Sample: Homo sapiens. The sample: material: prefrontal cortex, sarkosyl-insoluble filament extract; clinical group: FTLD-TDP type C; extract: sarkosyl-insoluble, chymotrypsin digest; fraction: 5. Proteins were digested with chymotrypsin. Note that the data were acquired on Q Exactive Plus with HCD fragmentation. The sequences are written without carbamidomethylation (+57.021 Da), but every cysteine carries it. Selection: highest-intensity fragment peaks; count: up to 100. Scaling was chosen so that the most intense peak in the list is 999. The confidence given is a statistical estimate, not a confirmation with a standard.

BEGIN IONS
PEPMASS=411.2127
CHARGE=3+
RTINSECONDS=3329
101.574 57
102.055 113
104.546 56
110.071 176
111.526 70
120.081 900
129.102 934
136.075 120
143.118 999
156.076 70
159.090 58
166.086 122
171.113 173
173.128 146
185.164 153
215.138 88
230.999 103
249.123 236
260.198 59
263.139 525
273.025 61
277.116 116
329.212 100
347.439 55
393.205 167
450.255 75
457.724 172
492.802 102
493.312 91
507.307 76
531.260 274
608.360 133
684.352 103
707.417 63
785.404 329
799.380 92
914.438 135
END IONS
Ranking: {"AVFETGARHPF": "firm"}
Mods: none | Elemental formula: C57H82N16O15 | Monoisotopic mass: 1230.6146 Da | Precursor error: +1.4 ppm | Intensity explained: 62% | Bonds covered: 6 of 10 | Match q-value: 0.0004 | Precursor neutral mass: 1230.616 Da | Residues the ladder does not order: A1-V2, G6-H9
Peak annotations:
- 143.12: a2
- 120.08: F immonium
- 263.14: y2
- 785.40: y7
- 531.26: y9++
- 249.12: int. FE-CO
- 110.07: H immonium
- 171.11: b2
- 457.72: y8++
- 393.21: y7++
- 914.44: y8
- 166.09: y1
- 277.12: int. FE
- 102.06: E immonium
- 684.35: y6